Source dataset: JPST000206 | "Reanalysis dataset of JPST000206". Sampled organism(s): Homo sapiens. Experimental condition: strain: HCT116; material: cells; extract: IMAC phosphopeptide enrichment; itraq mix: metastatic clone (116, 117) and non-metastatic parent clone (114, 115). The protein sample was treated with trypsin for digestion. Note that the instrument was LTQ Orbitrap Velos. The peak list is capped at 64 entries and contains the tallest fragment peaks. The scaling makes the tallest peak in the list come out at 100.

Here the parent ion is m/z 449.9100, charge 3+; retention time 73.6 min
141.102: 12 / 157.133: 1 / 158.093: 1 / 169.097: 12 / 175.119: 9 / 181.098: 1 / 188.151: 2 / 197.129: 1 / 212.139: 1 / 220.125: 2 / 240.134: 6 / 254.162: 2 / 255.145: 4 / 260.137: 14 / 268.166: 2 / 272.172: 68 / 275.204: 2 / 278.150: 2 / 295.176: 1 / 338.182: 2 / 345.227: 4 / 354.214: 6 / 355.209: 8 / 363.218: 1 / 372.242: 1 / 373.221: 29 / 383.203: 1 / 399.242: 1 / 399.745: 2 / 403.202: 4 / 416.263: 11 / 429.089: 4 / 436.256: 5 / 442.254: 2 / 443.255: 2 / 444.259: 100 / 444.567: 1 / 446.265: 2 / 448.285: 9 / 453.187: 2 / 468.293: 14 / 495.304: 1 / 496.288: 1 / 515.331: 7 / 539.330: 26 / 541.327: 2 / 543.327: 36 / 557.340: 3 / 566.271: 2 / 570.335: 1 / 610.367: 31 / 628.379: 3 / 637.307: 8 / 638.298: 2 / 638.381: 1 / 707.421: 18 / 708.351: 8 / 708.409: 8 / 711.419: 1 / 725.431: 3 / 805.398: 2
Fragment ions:
175.119: y1 +R
272.172: y2 +P
453.187: y3 +T(+79.97)
566.271: y4 +L
637.307: y5 +A
708.351: y6 +A
805.398: y7 +P
403.202: y7++
260.137: b1 +(+144.10)-D
373.221: b2 +L
444.259: b3 +A
543.327: b4 +V
711.419: b6 +PA
158.093: y1-NH3
254.162: y2-H2O
255.145: y2-NH3
468.293: y4-H3PO4
539.330: y5-H3PO4
610.367: y6-H3PO4
707.421: y7-H3PO4
354.214: y7-H3PO4++
355.209: b2-H2O
345.227: a2
416.263: a3
515.331: a4
141.102: internal PA-CO
169.097: internal PA
197.129: internal VP
240.134: internal PAA
268.166: internal AVP
Putative IDs:
1. (+144.10)-DLAVPAALT(+79.97)PR (0.99)
PTMs: an iTRAQ 4-plex tag on the N-terminus and phosphorylation on T9; Formula: C54[13C]3H99N15[15N]O19P; Calculated monoisotopic mass: 1346.7081 Da; Precursor mass error: +0.1 ppm; Cleavages seen: 10 of 10; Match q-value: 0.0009; Protein match: Nuclear pore membrane glycoprotein 210 (NUP210, Q8TEM1)